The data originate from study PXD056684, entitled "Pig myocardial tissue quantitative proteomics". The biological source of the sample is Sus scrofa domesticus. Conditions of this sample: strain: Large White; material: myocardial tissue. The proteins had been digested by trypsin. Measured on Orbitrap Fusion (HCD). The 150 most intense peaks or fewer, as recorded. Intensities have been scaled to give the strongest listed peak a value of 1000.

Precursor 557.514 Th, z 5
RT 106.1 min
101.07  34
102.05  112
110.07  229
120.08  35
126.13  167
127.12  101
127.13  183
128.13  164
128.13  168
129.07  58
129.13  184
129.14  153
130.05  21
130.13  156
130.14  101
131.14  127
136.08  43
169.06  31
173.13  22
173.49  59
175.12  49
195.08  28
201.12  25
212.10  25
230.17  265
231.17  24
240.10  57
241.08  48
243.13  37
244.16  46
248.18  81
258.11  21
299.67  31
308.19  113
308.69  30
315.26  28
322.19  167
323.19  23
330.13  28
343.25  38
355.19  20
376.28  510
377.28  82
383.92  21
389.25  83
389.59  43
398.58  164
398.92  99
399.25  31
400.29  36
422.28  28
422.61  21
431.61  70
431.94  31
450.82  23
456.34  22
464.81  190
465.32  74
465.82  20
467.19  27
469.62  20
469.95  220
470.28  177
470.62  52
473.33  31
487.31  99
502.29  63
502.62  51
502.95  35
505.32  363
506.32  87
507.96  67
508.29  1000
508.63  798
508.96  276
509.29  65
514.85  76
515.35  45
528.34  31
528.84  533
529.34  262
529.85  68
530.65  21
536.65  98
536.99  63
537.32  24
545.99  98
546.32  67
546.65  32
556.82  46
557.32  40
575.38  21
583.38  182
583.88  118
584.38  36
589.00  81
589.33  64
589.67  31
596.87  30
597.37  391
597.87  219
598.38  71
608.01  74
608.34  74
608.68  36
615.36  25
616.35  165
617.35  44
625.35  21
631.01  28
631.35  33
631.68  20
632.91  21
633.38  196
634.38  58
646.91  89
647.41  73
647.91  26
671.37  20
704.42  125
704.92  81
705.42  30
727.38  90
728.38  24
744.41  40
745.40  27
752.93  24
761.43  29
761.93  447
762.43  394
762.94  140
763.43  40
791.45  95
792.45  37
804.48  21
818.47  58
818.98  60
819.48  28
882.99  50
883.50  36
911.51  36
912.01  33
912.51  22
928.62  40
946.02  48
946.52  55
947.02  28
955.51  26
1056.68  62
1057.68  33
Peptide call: [+229.1629]-VK[+229.1629]LEQHVDDLEGSLEQEK[+229.1629] 0.99
Mods: a TMT 6/10/11-plex tag on the N-terminus, a TMT 6/10/11-plex tag on K2 and a TMT 6/10/11-plex tag on K18
Elemental formula: C113[13C]12H206N27[15N]3O40
Calculated mass: 2782.5321 Da
Backbone bonds with an ion: 13 of 17
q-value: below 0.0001
Observed mass: 2782.534 Da
Order not shown by the fragments: V1-L3, S13-E15
Peaks accounted for:
| m/z | ion |
|---|---|
| 376.28 | y1 |
| 505.32 | y2 |
| 633.38 | y3 |
| 400.29 | b3^2 |
| 928.62 | b4 |
| 464.81 | b4^2 |
| 1056.68 | b5 |
| 528.84 | b5^2 |
| 597.37 | b6^2 |
| 398.58 | b6^3 |
| 646.91 | b7^2 |
| 431.61 | b7^3 |
| 704.42 | b8^2 |
| 469.95 | b8^3 |
| 761.93 | b9^2 |
| 508.29 | b9^3 |
| 818.47 | b10^2 |
| 545.99 | b10^3 |
| 882.99 | b11^2 |
| 589.00 | b11^3 |
| 911.51 | b12^2 |
| 608.01 | b12^3 |
| 487.31 | y2-H2O |
| 244.16 | y2-H2O^2 |
| 615.36 | y3-H2O |
| 616.35 | y3-NH3 |
| 308.19 | y3-H2O^2 |
| 744.41 | y4-H2O |
| 752.93 | b9-H2O^2 |
| 946.02 | b13-H2O^2 |
| 173.13 | int SL-CO |
| 201.12 | int SL |
| 240.10 | int EQ-H2O |
| 243.13 | int LE |
| 258.11 | int EQ |
| 330.13 | int VDD |
| 467.19 | int HVDD |
| 101.07 | imm(Q) |
| 102.05 | imm(E) |
| 110.07 | imm(H) |
| 230.17 | cleaved tag |
| 126.13 | reporter ion |
| 127.12 | reporter ion |
| 127.13 | reporter ion |
| 128.13 | reporter ion |
| 128.13 | reporter ion |
| 129.13 | reporter ion |
| 129.14 | reporter ion |
| 130.13 | reporter ion |
| 130.14 | reporter ion |
| 131.14 | reporter ion |
| 231.17 | cleaved tag M+1 |
| 308.69 | y3-H2O^2 M+1 |
| 377.28 | y1 M+1 |
| 398.92 | b6^3 M+1 |
| 399.25 | b6^3 M+2 |
| 431.94 | b7^3 M+1 |
| 465.32 | b4^2 M+1 |
| 465.82 | b4^2 M+2 |
| 470.28 | b8^3 M+1 |
| 470.62 | b8^3 M+2 |
| 506.32 | y2 M+1 |
| 508.63 | b9^3 M+1 |
| 508.96 | b9^3 M+2 |
| 509.29 | b9^3 M+3 |
| 529.34 | b5^2 M+1 |
| 529.85 | b5^2 M+2 |
| 546.32 | b10^3 M+1 |
| 546.65 | b10^3 M+2 |
| 589.33 | b11^3 M+1 |
| 589.67 | b11^3 M+2 |
| 597.87 | b6^2 M+1 |
| 598.38 | b6^2 M+2 |
| 608.34 | b12^3 M+1 |
| 608.68 | b12^3 M+2 |
| 617.35 | y3-NH3 M+1 |
| 634.38 | y3 M+1 |
| 647.41 | b7^2 M+1 |
| 647.91 | b7^2 M+2 |
| 704.92 | b8^2 M+1 |
| 705.42 | b8^2 M+2 |
| 745.40 | y4-H2O M+1 |
| 762.43 | b9^2 M+1 |
| 762.94 | b9^2 M+2 |
| 763.43 | b9^2 M+3 |
| 818.98 | b10^2 M+1 |
| 819.48 | b10^2 M+2 |
| 883.50 | b11^2 M+1 |
| 912.01 | b12^2 M+1 |
| 912.51 | b12^2 M+2 |
| 946.52 | b13-H2O^2 M+1 |
| 947.02 | b13-H2O^2 M+2 |
| 1057.68 | b5 M+1 |